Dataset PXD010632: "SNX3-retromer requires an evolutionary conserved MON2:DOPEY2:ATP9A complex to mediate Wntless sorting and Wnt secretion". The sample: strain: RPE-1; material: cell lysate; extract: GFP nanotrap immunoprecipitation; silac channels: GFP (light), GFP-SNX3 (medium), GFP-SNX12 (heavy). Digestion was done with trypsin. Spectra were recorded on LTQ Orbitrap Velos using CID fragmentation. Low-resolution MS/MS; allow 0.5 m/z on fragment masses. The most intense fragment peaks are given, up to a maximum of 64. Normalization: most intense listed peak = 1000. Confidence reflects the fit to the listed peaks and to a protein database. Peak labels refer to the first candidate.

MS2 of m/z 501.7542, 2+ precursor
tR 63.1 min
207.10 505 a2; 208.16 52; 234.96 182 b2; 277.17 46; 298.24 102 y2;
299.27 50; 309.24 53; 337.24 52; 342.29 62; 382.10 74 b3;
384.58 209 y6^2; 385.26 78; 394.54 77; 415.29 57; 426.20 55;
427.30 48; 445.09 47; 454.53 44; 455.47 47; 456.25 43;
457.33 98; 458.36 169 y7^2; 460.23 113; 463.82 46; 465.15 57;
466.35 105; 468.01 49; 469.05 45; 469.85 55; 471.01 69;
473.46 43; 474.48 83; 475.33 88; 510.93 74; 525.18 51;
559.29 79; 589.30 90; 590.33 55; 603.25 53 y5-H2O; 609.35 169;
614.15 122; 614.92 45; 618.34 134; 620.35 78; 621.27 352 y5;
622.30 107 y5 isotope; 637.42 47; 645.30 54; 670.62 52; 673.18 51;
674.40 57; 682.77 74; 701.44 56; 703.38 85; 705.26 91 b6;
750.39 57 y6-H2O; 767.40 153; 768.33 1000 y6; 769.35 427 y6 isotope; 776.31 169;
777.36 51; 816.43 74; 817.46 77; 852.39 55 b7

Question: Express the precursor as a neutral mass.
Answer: Mass (neutral) 1001.494 Da, computed as (m/z − 1.00728) × 2.

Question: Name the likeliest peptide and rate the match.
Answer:
  SFFEGHFK[Label:2H(4)] | secure, 99%

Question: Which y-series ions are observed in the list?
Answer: y2, y5, y6 and y7.

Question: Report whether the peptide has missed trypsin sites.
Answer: None present.

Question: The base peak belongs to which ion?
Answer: The ion at m/z 768.33 is y6, corresponding to the last 6 residues (FEGHFK), charge 1+.

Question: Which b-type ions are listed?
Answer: b2, b3, b6 and b7.